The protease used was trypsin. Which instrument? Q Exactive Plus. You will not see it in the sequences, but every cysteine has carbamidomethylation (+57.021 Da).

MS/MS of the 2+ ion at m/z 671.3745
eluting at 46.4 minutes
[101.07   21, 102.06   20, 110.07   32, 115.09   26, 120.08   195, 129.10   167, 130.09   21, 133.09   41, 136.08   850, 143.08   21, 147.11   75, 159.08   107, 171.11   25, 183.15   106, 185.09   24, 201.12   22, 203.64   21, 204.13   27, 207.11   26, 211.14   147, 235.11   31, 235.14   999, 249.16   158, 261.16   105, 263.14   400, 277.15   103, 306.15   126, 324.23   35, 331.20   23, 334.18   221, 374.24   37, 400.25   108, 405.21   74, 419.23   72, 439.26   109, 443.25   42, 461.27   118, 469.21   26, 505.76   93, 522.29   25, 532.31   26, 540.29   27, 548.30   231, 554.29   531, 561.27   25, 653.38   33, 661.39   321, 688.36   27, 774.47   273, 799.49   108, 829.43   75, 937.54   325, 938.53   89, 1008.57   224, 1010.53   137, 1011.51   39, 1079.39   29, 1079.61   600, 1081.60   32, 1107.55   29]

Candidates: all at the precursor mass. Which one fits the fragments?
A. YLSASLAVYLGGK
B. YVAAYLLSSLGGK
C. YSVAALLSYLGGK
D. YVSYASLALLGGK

Answer: B
Per candidate, the matched b and y ions number 6 for A, 16 for B, 6 for C and 7 for D.

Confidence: confident
Ion assignments:
115.09  int(AA-CO)
129.10  y1-H2O
130.09  y1-NH3
136.08  immonium Y
143.08  int(AA)
147.11  y1
171.11  int(VA)
201.12  int(LS)
204.13  y2
207.11  int(AY-CO)
235.11  int(AY)
235.14  a2
249.16  int(YL-CO)
261.16  y3
263.14  b2
277.15  int(YL)
306.15  int(AAY)
331.20  y7(2+)
334.18  b3
374.24  y4
405.21  b4
419.23  int(AAYL)
461.27  y5
548.30  y6
661.39  y7
774.47  y8
937.54  y9
1008.57  y10
1079.61  y11
1081.60  b10